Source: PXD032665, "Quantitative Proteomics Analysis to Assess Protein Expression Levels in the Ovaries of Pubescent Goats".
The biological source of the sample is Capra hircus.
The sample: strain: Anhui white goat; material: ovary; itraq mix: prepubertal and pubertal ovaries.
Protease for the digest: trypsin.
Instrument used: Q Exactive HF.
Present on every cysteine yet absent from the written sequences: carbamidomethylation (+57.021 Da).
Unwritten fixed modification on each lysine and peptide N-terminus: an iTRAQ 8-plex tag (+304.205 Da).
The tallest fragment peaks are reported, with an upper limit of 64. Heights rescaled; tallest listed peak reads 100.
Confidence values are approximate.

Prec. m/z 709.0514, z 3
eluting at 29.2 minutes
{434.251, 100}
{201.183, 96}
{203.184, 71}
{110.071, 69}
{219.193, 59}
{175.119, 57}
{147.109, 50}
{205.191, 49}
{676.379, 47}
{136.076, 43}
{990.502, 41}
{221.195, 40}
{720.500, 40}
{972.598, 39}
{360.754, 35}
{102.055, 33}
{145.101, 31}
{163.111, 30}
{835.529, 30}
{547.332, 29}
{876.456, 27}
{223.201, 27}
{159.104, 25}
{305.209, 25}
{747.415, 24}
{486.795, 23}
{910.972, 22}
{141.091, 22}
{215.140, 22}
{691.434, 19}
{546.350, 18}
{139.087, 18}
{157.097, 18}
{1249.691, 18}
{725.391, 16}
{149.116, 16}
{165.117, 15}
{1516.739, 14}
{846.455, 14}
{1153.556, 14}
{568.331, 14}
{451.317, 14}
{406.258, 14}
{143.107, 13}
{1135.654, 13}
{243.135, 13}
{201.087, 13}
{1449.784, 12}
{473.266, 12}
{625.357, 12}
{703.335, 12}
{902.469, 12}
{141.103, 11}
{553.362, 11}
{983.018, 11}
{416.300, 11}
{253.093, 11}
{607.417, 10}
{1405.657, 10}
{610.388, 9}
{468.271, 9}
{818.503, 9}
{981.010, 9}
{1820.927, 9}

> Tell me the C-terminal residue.
That is arginine (R).

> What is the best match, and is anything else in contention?
ELEAENYHDIKR - 99%

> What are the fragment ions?
imm. E: 102.055
imm. H: 110.071
imm. Y: 136.076
y1: 175.119
internal EA: 201.087
internal LE-CO: 215.140
internal LE: 243.135
internal HD: 253.093
y3++: 360.754
a1: 406.258
b1: 434.251
y5++: 486.795
b2: 547.332
y6++: 568.331
y2: 607.417
y7++: 625.357
b3: 676.379
b9++: 703.335
y3: 720.500
y9++: 725.391
b4: 747.415
y4-NH3: 818.503
y4: 835.529
y11++: 846.455
b5: 876.456
y5: 972.598
b6: 990.502
y6: 1135.654
b7: 1153.556
y7: 1249.691
b9: 1405.657
y9: 1449.784

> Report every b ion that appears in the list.
b1, b2, b3, b4, b5, b6, b7 and b9.

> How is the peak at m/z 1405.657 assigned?
m/z 1405.657 is b9: the first 9 residues (ELEAENYHD), charge 1+.